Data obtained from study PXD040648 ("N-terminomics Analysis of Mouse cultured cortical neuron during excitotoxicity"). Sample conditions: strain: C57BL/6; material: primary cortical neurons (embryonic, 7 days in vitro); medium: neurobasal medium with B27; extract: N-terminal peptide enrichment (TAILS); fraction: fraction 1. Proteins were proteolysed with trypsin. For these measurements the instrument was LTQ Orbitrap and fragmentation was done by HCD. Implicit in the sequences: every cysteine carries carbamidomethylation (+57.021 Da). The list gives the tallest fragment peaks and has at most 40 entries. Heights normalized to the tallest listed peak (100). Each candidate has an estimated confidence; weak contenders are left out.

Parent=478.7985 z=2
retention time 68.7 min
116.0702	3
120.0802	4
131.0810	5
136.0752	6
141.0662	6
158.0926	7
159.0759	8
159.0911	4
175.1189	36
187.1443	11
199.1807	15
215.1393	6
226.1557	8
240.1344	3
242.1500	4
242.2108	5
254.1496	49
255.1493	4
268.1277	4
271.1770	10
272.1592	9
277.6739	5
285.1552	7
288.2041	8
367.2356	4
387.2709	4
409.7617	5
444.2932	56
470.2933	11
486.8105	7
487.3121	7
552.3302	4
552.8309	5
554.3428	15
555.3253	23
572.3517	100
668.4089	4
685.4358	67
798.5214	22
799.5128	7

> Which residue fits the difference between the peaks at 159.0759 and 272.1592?
Subtraction gives 113.0833, which matches the residue mass of leucine or isoleucine (L/I) (113.0841).

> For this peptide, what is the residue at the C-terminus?
Residue: arginine (R).

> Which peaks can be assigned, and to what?
175.1189: y1 | 288.2041: y2 | 387.2709: y3 | 444.2932: y4 | 572.3517: y5 | 685.4358: y6 | 798.5214: y7 | 159.0759: b2 | 272.1592: b3 | 158.0926: y1-NH3 | 271.1770: y2-NH3 | 555.3253: y5-NH3 | 668.4089: y6-NH3 | 141.0662: b2-H2O | 254.1496: b3-H2O | 367.2356: b4-H2O | 131.0810: a2 | 187.1443: int(TL-CO) | 215.1393: int(TL) | 242.1500: int(IQ) | 285.1552: int(QGV)

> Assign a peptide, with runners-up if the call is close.
- GTLIQGVLR, probability 99%